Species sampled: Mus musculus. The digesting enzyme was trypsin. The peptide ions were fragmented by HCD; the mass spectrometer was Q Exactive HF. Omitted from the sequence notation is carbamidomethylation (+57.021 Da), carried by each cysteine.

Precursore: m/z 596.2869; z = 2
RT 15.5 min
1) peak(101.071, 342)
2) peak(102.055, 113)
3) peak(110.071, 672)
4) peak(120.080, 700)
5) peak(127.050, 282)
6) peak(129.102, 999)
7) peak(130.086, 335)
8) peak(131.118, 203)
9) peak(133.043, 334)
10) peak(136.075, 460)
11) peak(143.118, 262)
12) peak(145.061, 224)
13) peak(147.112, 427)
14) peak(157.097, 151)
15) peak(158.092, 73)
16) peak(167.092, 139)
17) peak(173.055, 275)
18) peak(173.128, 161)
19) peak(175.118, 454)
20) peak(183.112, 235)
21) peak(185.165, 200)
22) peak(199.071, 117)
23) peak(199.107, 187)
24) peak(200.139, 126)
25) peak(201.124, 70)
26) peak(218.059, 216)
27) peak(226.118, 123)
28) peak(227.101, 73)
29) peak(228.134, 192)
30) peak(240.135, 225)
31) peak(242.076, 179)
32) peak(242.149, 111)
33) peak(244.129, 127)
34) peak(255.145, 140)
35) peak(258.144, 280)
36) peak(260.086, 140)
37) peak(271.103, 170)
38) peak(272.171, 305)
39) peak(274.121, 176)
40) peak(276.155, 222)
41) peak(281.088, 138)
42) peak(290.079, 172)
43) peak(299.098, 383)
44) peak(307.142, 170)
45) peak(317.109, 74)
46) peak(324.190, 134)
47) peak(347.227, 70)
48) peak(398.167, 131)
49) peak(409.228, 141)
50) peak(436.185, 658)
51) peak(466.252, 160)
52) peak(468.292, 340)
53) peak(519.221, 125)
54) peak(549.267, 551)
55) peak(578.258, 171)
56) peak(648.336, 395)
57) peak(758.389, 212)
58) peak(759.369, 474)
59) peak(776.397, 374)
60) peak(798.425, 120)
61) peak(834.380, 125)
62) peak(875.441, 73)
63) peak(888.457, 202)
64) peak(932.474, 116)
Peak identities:
y1 +K: 147.11
y2 +E: 276.16
y3 +C: 436.19
y4 +L: 549.27
y5 +V: 648.34
y6 +Q: 776.40
y8 +GV: 932.47
b2 +GD: 173.06
b3 +S: 260.09
b4 +G: 317.11
y1-H2O: 129.10
y1-NH3: 130.09
y2-H2O: 258.14
y6-H2O: 758.39
y6-NH3: 759.37
b3-H2O: 242.08
b4-H2O: 299.10
b5-H2O: 398.17
a2: 145.06
int. SGV-H2O: 226.12
int. SGV: 244.13
imm. Q: 101.07
imm. E: 102.06
imm. C(cam): 133.04
Call: GDSGVQVLCEK [very strong, 99%]
PTMs: only the fixed ones
Formula: C48H82N14O19S
Calculated mass: 1190.5601 Da
Error: -0.7 ppm
Backbone bonds with an ion: 9 of 10
Protein match: NACHT, LRR and PYD domains-containing protein 3 (Nlrp3, Q8R4B8)
Organism: Mus musculus
Observed mass: 1190.559 Da
Specificity: one end was not made by the enzyme